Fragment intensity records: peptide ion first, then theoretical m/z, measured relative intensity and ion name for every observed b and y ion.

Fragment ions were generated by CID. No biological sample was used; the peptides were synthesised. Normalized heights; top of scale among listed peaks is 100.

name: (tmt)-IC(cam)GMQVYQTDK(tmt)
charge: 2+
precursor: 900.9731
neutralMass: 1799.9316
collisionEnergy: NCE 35
mass_to_charge: [343.254, 376.276, 491.303, 503.285, 560.306, 592.350, 691.347, 720.409, 819.405, 883.472, 918.474, 982.541, 1081.537, 1110.599, 1209.596, 1241.640, 1298.661, 1310.643, 1425.670, 1458.692]
h: [14, 81, 10, 14, 13, 20, 21, 19, 55, 57, 40, 26, 26, 17, 24, 7, 22, 9, 100, 41]
ann: ["b1", "y1", "y2", "b2", "b3", "y3", "b4", "y4", "b5", "y5", "b6", "y6", "b7", "y7", "b8", "y8", "y9", "b9", "b10", "y10"]

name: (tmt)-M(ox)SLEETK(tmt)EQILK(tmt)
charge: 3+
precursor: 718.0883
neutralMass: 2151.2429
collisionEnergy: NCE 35
mass_to_charge: [301.726, 376.276, 377.206, 430.276, 464.238, 489.360, 577.322, 602.444, 608.905, 647.360, 659.429, 706.364, 723.950, 730.502, 775.910, 788.472, 832.453, 835.407, 845.014, 859.545, 888.530, 936.455, 1216.803]
h: [1, 47, 21, 7, 9, 54, 9, 24, 25, 32, 100, 11, 18, 34, 41, 22, 39, 21, 29, 14, 89, 7, 1]
ann: ["y3^2", "y1", "b1", "y5^2", "b2", "y2", "b3", "y3", "y6^2", "b7^2", "y7^2", "b4", "y8^2", "y4", "b9^2", "y9^2", "b10^2", "b5", "y10^2", "y5", "y11^2", "b6", "y6"]

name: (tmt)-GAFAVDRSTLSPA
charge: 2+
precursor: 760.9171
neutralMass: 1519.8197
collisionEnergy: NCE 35
mass_to_charge: [274.140, 287.192, 358.229, 473.769, 505.297, 508.772, 517.285, 567.809, 575.304, 576.334, 624.351, 667.867, 675.403, 716.393, 731.405, 790.430, 846.432, 945.500, 946.531, 1016.537, 1033.563, 1134.610, 1163.605, 1234.643, 1247.695, 1334.727]
h: [5, 7, 14, 12, 16, 3, 5, 10, 3, 22, 29, 100, 21, 23, 80, 73, 9, 11, 7, 26, 2, 3, 12, 7, 11, 18]
ann: ["y3", "b1", "b2", "b7^2", "b3", "y10^2", "b8^2", "b9^2", "y6", "b4", "b10^2", "b11^2", "b5", "b12^2", "y7", "b6", "y8", "y9", "b7", "y10", "b8", "b9", "y11", "y12", "b10", "b11"]

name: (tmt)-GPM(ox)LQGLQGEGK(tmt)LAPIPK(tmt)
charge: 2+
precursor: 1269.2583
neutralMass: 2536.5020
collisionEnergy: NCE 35
mass_to_charge: [473.328, 683.465, 754.502, 928.029, 1033.098, 1070.587, 1126.166, 1224.844, 1281.866, 1467.930, 1670.930, 1766.094, 1784.014, 1855.051]
h: [100, 60, 20, 10, 50, 10, 20, 10, 20, 20, 10, 20, 30, 60]
ann: ["y2", "y4", "y5", "b14^2", "b16^2", "b8", "y17^2", "y7", "y8", "y10", "b12", "y13", "b13", "b14"]

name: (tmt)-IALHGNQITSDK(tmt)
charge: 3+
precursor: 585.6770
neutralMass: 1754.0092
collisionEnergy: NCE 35
mass_to_charge: [332.721, 340.195, 343.254, 361.232, 376.276, 396.737, 414.291, 418.253, 482.282, 491.303, 517.788, 527.375, 538.824, 546.298, 578.335, 614.828, 632.864, 664.434, 671.370, 679.382, 690.378, 706.888, 721.456, 792.466, 835.499, 920.525, 963.557, 1034.568, 1091.589]
h: [7, 2, 2, 7, 27, 1, 6, 27, 84, 14, 4, 16, 53, 4, 22, 12, 4, 20, 2, 100, 17, 1, 6, 28, 4, 4, 1, 1, 2]
ann: ["b4^2", "y4^2", "b1", "b5^2", "y1", "y5^2", "b2", "b6^2", "b7^2", "y2", "y7^2", "b3", "b8^2", "y8^2", "y3", "y9^2", "b10^2", "b4", "y10^2", "y4", "b11^2", "y11^2", "b5", "y5", "b6", "y6", "b7", "y7", "y8"]

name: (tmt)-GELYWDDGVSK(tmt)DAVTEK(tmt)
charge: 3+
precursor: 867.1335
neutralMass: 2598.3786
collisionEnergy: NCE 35
mass_to_charge: [287.192, 376.276, 388.739, 416.234, 505.318, 529.318, 606.366, 624.882, 668.398, 692.382, 705.434, 717.932, 746.443, 776.472, 803.956, 854.951, 878.461, 891.498, 912.464, 947.983, 954.509, 993.488, 997.517, 1036.041, 1048.041, 1092.583, 1108.515, 1112.562, 1157.104, 1165.536, 1248.756, 1264.605, 1335.788, 1351.637, 1491.878]
h: [1, 15, 1, 6, 4, 6, 13, 3, 8, 11, 7, 7, 100, 25, 35, 20, 4, 6, 52, 5, 11, 19, 9, 12, 3, 5, 36, 5, 4, 2, 1, 4, 4, 1, 2]
ann: ["b1", "y1", "y5^2", "b2", "y2", "b3", "y3", "y7^2", "y8^2", "b4", "y4", "y9^2", "y10^2", "y5", "y11^2", "b11^2", "b5", "y6", "b12^2", "b13^2", "y13^2", "b6", "b14^2", "y14^2", "b15^2", "y15^2", "b7", "b16^2", "y16^2", "b8", "y7", "b9", "y8", "b10", "y10"]

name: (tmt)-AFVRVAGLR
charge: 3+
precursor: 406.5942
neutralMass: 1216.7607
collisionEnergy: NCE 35
mass_to_charge: [175.119, 258.169, 288.203, 301.207, 336.219, 345.224, 352.226, 385.753, 416.262, 437.279, 448.276, 459.288, 465.790, 515.330, 522.332, 547.344, 930.572]
h: [20, 1, 2, 6, 3, 22, 61, 12, 34, 6, 29, 8, 33, 47, 100, 22, 4]
ann: ["y1", "y5^2", "y2", "b1", "y6^2", "y3", "b4^2", "y7^2", "y4", "b6^2", "b2", "y8^2", "b7^2", "y5", "b8^2", "b3", "b7"]